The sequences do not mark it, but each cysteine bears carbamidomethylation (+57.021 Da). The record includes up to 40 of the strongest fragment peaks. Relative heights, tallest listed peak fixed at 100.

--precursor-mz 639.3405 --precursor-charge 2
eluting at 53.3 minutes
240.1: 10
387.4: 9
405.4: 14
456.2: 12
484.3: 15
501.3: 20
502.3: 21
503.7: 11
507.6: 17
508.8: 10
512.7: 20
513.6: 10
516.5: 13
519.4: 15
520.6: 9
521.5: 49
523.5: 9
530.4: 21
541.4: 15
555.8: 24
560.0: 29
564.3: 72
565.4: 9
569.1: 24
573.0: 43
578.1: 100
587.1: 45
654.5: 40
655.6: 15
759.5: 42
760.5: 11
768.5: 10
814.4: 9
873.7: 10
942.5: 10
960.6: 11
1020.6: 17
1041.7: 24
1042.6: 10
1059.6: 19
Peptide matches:
1. EKFNPSEKVIS - 99%
Modifications: none; Elemental formula: C57H92N14O19; Matched intensity: 32%; Backbone bonds with an ion: 6 of 10; Termini: one end was not made by the enzyme; Residues whose order the peaks leave open: E1-K2, P5-K8
Peak identities: 587.1 (b10²⁺), 759.5 (y7), 1041.7 (b9-H2O), 502.3 (b4-NH3), 530.4 (b9²⁺), 501.3 (b4-H2O), 1059.6 (b9), 1020.6 (y9), 519.4 (b4), 405.4 (b3), 760.5 (y7 M+1), 960.6 (b8), 942.5 (b8-H2O), 814.4 (b7-H2O)

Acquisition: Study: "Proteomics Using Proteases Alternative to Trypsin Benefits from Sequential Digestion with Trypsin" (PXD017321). Sample organism: Schizosaccharomyces pombe OY26. Instrument: LTQ Orbitrap Elite; fragmentation: CID. Expect fragment mass errors of up to 0.5 m/z.